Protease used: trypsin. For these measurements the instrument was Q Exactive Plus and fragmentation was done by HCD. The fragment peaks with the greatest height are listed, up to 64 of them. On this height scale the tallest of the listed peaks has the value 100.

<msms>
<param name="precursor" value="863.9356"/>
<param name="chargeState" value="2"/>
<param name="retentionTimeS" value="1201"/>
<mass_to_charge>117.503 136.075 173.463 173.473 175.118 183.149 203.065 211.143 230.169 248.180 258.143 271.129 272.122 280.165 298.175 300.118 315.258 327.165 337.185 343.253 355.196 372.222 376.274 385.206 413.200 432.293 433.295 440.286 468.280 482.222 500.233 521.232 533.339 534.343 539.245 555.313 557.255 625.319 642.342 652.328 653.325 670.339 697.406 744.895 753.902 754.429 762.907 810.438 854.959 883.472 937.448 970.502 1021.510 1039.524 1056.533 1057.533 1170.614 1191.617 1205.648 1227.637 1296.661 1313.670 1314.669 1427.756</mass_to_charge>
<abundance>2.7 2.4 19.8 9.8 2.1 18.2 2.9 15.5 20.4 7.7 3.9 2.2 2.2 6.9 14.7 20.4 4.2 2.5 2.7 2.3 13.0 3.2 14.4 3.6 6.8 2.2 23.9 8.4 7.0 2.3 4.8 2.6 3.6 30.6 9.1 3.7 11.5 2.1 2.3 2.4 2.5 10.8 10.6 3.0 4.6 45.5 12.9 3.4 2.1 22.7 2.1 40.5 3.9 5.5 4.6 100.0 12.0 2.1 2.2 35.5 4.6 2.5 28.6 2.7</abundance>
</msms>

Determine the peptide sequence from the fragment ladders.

Precursor: m/z 863.9356; charge: 2+; neutral mass: 1725.857 Da.

y ladder from the C-terminus, baseline water + proton = 19.018:
y1 376.274: +357.256 = K(+229.16)
y2 433.295: +57.021 = G
y3 534.343: +101.048 = T
y4 697.406: +163.063 = Y
y5 754.429: +57.023 = G
y6 883.472: +129.043 = E
y7 970.502: +87.030 = S
y8 1057.533: +87.031 = S
y9 1170.614: +113.081 = L/I
y10 1227.637: +57.023 = G
y11 1314.669: +87.032 = S
y12 1427.756: +113.087 = L/I
Intact peptide (MH+) less the final y ion: 299.11 = residues left unassigned

b series (read from the N-terminus; start 1.007, a proton):
b2 203.065: +202.058 = a mass that would fit A + M, or D + S
b3 300.118: +97.053 = P
b4 413.200: +113.082 = L/I
b5 500.233: +87.033 = S
b6 557.255: +57.022 = G
b7 670.339: +113.084 = L/I

What the steps support is [202.058]PLSGLSSEGYTGK[TMT6plex]; they leave the rest open. L = Leu or Ile.

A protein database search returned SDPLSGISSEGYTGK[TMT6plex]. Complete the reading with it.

SD accounts for the 202.058 gap (calc. 202.059).
The peptide's calculated mass is 1725.862 Da.

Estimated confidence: 0.99
Fragment assignments:
- 376.274: y1
- 433.295: y2
- 534.343: y3
- 697.406: y4
- 754.429: y5
- 883.472: y6
- 970.502: y7
- 1057.533: y8
- 1170.614: y9
- 1227.637: y10
- 1314.669: y11
- 1427.756: y12
- 762.907: y13++
- 203.065: b2
- 300.118: b3
- 413.200: b4
- 500.233: b5
- 557.255: b6
- 670.339: b7
- 1039.524: y8-H2O
- 1296.661: y11-H2O
- 753.902: y13-H2O++
- 482.222: b5-H2O
- 539.245: b6-H2O
- 652.328: b7-H2O
- 272.122: a3
- 385.206: a4
- 642.342: a7
- 183.149: internal PL-CO
- 211.143: internal PL
- 258.143: internal LSG
- 280.165: internal PLS-H2O
- 298.175: internal PLS
- 355.196: internal PLSG
- 468.280: internal PLSGI
- 555.313: internal PLSGIS
- 136.075: Imm-Y
- 230.169: tag ion